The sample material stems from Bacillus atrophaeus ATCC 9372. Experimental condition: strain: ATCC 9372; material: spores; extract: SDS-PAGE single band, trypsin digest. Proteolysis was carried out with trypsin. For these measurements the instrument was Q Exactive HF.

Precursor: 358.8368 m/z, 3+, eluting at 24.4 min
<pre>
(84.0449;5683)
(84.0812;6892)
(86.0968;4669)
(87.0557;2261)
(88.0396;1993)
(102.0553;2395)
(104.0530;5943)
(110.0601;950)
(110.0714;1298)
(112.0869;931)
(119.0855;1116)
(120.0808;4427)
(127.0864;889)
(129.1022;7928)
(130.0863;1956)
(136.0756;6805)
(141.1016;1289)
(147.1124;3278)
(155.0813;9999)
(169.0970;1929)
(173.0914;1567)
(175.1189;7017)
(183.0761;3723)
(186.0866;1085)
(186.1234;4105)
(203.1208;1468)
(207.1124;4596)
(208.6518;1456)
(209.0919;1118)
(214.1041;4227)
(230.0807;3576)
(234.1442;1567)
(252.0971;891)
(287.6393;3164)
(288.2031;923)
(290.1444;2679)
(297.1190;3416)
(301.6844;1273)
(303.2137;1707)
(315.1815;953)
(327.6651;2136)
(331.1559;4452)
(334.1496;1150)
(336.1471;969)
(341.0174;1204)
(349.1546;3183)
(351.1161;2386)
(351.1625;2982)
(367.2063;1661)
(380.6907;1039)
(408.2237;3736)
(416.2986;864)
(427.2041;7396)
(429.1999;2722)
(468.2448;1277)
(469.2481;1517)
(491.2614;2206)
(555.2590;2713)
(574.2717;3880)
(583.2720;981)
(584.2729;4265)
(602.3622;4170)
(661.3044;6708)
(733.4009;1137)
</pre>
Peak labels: 175.1189 = y1 +R, 290.1444 = y2 +D, 427.2041 = y3 +H, 214.1041 = y3 2+, 574.2717 = y4 +F, 287.6393 = y4 2+, 661.3044 = y5 +S, 331.1559 = y5 2+, 380.6907 = y6 2+ +V, 429.1999 = y7-NH3 2+, 183.0761 = b2-H2O, 297.1190 = b3-H2O, 102.0553 = a1, 173.0914 = a2, 84.0449 = E-H2O immonium, 87.0557 = N immonium, 88.0396 = D immonium, 110.0714 = H immonium, 112.0869 = R-NH3 immonium, 120.0808 = F immonium
Best match: EANVSFHDR [99%]
Modifications: none
Formula: C45H67N15O16
Precursor mass error: -0.4 ppm
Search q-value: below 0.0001
Protein: Probable transaldolase (tal, A0ABM5M2D4)
Measured neutral mass: 1073.489 Da
Order not shown by the fragments: E1-N3